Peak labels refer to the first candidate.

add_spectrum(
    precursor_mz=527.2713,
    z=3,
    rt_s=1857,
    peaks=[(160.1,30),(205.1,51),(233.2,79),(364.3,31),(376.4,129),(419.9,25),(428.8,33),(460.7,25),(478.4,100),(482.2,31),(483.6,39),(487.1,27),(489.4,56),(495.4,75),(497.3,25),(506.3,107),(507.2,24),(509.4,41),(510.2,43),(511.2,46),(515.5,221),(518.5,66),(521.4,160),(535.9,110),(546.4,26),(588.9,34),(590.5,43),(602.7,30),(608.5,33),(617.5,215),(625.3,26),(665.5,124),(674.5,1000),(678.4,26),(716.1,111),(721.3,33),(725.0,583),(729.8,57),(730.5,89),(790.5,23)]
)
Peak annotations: 376.4: y1 +K(+229.16) | 489.4: y2 +I | 590.5: y3 +T | 364.3: y4++ +H | 428.8: y5++ +E | 478.4: y6++ +V | 535.9: y7++ +D | 617.5: y8++ +Y | 674.5: y9++ +N | 725.0: y10++ +T | 233.2: b2 +MT | 510.2: b4 +NY | 625.3: b5 +D | 546.4: b9++ | 665.5: y9-H2O++ | 716.1: y10-H2O++ | 205.1: a2 | 482.2: a4 | 521.4: prec-H2O+++
ID: MTNYDVEHTIK(+229.16)
Est. probability: 99%
Mods: a TMT 6/10/11-plex tag on K11; Chemical formula: C66[13C]4H111N16[15N]O22S; Share of listed intensity explained: 73%; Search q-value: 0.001; Protein: Annexin A6 (ANXA6, P08133); Position in protein: 569-579; Protein's organism: Homo sapiens; Precursor neutral mass: 1578.792 Da

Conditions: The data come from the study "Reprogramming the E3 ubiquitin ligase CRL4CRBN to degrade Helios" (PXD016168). The specimen is from Homo sapiens. Digested with trypsin. MS instrument: Orbitrap Fusion Lumos | fragmentation: CID. MS2 resolution: low (0.5 m/z tolerance).